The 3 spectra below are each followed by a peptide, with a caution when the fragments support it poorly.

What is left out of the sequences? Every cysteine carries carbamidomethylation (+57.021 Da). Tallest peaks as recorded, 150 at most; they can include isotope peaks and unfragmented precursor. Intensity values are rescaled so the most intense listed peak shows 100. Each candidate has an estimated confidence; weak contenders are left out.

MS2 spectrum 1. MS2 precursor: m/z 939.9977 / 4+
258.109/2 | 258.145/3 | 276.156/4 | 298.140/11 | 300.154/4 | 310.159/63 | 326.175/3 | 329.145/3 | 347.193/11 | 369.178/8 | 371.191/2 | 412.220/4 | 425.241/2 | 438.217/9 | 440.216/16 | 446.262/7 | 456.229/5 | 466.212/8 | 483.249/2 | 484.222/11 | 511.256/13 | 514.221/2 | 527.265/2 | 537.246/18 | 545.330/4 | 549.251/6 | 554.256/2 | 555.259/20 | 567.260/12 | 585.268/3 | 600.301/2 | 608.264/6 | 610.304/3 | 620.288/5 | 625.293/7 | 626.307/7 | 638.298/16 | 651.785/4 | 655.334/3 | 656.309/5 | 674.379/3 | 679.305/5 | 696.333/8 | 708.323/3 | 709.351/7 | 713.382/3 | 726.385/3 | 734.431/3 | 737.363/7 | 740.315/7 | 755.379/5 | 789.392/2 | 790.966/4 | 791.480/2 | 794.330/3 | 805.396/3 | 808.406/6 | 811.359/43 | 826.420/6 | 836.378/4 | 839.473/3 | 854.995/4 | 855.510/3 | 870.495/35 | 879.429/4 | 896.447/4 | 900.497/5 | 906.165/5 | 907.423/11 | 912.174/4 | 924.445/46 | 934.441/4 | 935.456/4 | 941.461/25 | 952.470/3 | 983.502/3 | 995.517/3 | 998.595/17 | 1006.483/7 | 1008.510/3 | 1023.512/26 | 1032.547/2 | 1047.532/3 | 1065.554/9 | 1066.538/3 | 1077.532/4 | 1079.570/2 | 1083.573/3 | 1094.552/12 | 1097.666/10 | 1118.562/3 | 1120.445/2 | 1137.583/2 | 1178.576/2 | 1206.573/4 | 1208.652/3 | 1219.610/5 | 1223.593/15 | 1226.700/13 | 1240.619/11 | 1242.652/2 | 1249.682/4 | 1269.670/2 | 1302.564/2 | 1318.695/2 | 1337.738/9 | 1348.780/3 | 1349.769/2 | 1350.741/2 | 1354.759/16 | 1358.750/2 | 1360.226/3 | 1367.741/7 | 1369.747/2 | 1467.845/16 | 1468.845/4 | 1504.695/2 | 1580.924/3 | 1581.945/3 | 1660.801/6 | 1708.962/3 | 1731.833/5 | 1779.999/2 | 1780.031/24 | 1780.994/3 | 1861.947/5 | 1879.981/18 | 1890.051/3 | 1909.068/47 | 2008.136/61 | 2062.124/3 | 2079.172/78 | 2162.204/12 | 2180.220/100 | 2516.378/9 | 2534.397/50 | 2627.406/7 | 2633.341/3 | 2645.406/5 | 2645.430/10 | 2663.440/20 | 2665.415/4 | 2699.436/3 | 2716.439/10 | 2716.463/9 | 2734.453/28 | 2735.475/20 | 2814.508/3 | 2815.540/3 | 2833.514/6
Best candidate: APEAAANADIVAEK[Biotin]TAVEAQLLQEVKPVEVVAEK (prob. 0.90)
Monoisotopic mass: 3755.9655 Da | Precursor error: -1.0 ppm | Protein match: Uncharacterized protein (SMACR_06292, A0A8S8ZWH9) | Neutral mass: 3755.962 Da
Marked peaks: y2 = 276.16; y3 = 347.19; y4 = 446.26; y5 = 545.33; y6 = 674.38; y8 = 870.50; y9 = 998.60; y10 = 1097.67; y11 = 1226.70; y12 = 1354.76; y13 = 1467.85; y13^2 = 734.43; y14 = 1580.92; y14^2 = 790.97; y15^2 = 855.00; y16 = 1780.03; y17 = 1909.07; y18 = 2008.14; y19 = 2079.17; y20 = 2180.22; y21 = 2534.40; y22 = 2663.44; y23 = 2734.45; y23^2 = 1367.74; b3 = 298.14; b4 = 369.18; b5 = 440.22; b6 = 511.26; b7 = 625.29; b8 = 696.33; b9 = 811.36; b10 = 924.45; b11 = 1023.51; b12 = 1094.55; b13 = 1223.59; b14^2 = 789.39; b27^3 = 995.52; y2-H2O = 258.15; y12-NH3 = 1337.74; y20-H2O = 2162.20; y21-H2O = 2516.38; y22-H2O = 2645.43; y23-H2O = 2716.46; b7-NH3 = 608.26; b8-NH3 = 679.31; b9-NH3 = 794.33; b10-NH3 = 907.42; b11-NH3 = 1006.48; b12-NH3 = 1077.53; b13-NH3 = 1206.57; b15-H2O = 1660.80; b16-H2O = 1731.83; a5 = 412.22; a10 = 896.45; int(QE) = 258.11; int(ADI) = 300.15; int(EAQ) = 329.15; int(LQE) = 371.19; int(PVEV) = 425.24; int(K[Biotin]T-H2O) = 438.22; int(K[Biotin]T) = 456.23; int(EK[Biotin]-H2O) = 466.21; int(EK[Biotin]) = 484.22; int(K[Biotin]TA) = 527.27; int(AEK[Biotin]-H2O) = 537.25; int(PEAAAN) = 554.26; int(AEK[Biotin]) = 555.26; int(EK[Biotin]T-H2O) = 567.26; int(EK[Biotin]T) = 585.27; int(AEK[Biotin]T) = 656.31; y13 iso1 = 1468.85; y23 iso1 = 2735.48

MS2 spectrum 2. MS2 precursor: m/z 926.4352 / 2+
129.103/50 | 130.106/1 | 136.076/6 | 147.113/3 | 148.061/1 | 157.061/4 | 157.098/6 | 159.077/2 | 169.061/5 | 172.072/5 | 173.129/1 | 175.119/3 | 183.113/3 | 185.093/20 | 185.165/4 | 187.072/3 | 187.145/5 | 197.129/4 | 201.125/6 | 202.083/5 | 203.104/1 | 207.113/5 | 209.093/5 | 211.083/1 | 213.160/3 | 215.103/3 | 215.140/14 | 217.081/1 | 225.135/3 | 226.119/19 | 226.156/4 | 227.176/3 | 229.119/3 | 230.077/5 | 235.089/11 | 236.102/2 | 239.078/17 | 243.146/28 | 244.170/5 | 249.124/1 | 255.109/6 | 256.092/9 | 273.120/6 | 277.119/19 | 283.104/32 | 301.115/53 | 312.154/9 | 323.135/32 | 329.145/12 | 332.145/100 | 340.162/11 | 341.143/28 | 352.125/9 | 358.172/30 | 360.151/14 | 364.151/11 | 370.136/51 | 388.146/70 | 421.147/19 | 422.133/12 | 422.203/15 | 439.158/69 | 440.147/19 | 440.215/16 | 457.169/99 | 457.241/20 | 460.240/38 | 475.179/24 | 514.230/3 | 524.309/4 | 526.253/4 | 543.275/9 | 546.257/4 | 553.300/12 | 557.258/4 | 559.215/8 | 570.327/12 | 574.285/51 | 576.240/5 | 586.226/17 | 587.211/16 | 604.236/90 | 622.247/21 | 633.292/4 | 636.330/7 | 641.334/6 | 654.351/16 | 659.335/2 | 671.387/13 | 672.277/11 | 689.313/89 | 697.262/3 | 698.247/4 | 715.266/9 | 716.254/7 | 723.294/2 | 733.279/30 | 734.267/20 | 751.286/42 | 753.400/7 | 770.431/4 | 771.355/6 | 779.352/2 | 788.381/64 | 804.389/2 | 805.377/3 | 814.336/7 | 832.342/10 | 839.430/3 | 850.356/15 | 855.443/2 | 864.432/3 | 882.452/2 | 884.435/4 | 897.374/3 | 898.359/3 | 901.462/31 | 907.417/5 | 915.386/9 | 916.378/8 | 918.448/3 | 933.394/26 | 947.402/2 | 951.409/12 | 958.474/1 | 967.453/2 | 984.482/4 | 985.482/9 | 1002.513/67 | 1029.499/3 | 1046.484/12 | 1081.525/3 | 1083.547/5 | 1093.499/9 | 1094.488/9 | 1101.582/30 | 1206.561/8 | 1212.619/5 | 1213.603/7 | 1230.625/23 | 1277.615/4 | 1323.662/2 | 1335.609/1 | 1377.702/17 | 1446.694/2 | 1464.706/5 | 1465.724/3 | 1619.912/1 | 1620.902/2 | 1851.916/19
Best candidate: [Formyl]-TGNSSFEVTLVDNKPSE (prob. 0.35); else T[Formyl]GNSSFEVTLVDNKPSE (prob. 0.35); else TGNS[Formyl]SFEVTLVDNKPSE (prob. 0.15)
Protein match: APP protein (app, Q50JB7) | Neutral mass: 1850.856 Da
Marked peaks (top candidate): y1 = 148.06; y2 = 235.09; y3 = 332.15; y4 = 460.24; y5 = 574.29; y6 = 689.31; y7 = 788.38; y8 = 901.46; y9 = 1002.51; y10 = 1101.58; y11 = 1230.63; y12 = 1377.70; y13 = 1464.71; b2 = 187.07; b3 = 301.12; b4 = 388.15; b5 = 475.18; b6 = 622.25; b7 = 751.29; b8 = 850.36; b9 = 951.41; y2-H2O = 217.08; y5-NH3 = 557.26; y6-NH3 = 672.28; y7-NH3 = 771.36; y8-NH3 = 884.44; y9-NH3 = 985.48; y11-H2O = 1212.62; y11-NH3 = 1213.60; b2-H2O = 169.06; b3-H2O = 283.10; b4-H2O = 370.14; b5-H2O = 457.17; b6-H2O = 604.24; b7-H2O = 733.28; b7-NH3 = 734.27; b8-H2O = 832.34; b9-H2O = 933.39; b10-H2O = 1046.48; a2 = 159.08; a3 = 273.12; a4 = 360.15; a7 = 723.29; int(PS-CO) = 157.10; int(GN) = 172.07; int(VT-CO) = 173.13; int(VT-H2O) = 183.11; int(PS) = 185.09; int(LV-CO) = 185.17; int(TL-CO) = 187.15; int(TL-H2O) = 197.13; int(VT) = 201.13; int(NS) = 202.08; int(LV) = 213.16; int(VD) = 215.10; int(TL) = 215.14; int(KP) = 226.16; int(EV) = 229.12; int(DN) = 230.08; int(NK) = 243.15; int(FE-CO) = 249.12; int(FE) = 277.12; int(VDN) = 329.15; int(DNK) = 358.17; int(SFE) = 364.15; int(VDNK) = 457.24

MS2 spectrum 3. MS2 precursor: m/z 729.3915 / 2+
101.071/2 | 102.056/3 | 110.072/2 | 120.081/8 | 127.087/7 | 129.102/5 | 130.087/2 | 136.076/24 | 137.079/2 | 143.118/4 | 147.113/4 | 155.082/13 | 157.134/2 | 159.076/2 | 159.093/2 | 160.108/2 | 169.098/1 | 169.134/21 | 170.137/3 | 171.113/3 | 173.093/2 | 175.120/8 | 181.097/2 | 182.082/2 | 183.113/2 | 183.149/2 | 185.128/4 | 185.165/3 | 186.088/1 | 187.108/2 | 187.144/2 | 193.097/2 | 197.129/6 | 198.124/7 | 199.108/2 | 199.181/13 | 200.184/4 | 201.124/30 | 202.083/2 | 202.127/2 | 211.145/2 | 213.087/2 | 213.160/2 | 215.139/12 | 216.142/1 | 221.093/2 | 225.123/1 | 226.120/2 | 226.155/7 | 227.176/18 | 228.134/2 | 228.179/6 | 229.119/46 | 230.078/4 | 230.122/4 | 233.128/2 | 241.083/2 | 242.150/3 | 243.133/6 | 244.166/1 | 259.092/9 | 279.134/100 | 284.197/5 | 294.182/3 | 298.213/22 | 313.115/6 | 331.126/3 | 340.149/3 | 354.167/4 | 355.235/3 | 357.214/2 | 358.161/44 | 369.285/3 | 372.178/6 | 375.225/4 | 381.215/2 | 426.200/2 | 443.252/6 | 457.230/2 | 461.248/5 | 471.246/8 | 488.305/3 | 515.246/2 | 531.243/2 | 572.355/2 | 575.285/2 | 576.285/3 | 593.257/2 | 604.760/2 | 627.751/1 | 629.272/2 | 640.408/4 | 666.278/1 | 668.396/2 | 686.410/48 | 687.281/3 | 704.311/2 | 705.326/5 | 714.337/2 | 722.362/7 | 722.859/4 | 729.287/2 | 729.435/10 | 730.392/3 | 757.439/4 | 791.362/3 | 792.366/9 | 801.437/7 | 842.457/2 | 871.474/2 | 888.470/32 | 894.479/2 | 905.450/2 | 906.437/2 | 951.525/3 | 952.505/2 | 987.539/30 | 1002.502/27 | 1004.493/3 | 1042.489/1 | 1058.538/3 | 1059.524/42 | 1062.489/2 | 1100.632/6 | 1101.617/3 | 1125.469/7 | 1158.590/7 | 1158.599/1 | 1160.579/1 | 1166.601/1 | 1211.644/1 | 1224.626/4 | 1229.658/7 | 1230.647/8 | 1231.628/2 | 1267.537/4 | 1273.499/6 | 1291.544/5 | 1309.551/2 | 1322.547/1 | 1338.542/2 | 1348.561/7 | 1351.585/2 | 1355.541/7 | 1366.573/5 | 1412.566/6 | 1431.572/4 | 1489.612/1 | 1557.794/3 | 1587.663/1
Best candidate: VEEIVSDPTLS[Formyl]LK (prob. 0.90)
Monoisotopic mass: 1456.7661 Da | Precursor error: +1.6 ppm | Protein match: non-chaperonin molecular chaperone ATPase (SMACR_04972, A0A8S8ZGD3) | Neutral mass: 1456.768 Da
Marked peaks: y1 = 147.11; y3 = 375.23; y4 = 488.31; y6 = 686.41; y7 = 801.44; y8 = 888.47; y9 = 987.54; y11 = 1229.66; b2 = 229.12; b3 = 358.16; b4 = 471.25; y1-H2O = 129.10; y1-NH3 = 130.09; y3-H2O = 357.21; y6-H2O = 668.40; y11-H2O = 1211.64; b3-H2O = 340.15; a2 = 201.12; a4 = 443.25; int(EEI-H2O) = 354.17; int(EEI) = 372.18; immonium E = 102.06; a2 iso1 = 202.13; b2 iso1 = 230.12

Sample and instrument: Species of origin: Sordaria macrospora. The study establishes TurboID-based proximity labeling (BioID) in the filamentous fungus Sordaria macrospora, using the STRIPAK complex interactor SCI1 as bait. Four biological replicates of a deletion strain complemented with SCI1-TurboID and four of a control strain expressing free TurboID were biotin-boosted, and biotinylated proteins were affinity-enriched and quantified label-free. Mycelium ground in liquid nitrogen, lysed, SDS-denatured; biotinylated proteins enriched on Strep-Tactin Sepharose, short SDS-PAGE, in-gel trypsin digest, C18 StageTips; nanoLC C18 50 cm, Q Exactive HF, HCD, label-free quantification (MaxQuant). Experimental condition: material: mycelium; medium: Sordaria Westergaard's medium with 50 nM biotin and 40 mg/L arginine; time: 4 days growth; treatment: biotin boost 10 µM, 30 min; extract: biotin affinity purification (Strep-Tactin). Proteins were proteolysed with trypsin. Which instrument? Q Exactive HF. Charge deconvolution was applied to those fragments whose charge was readable.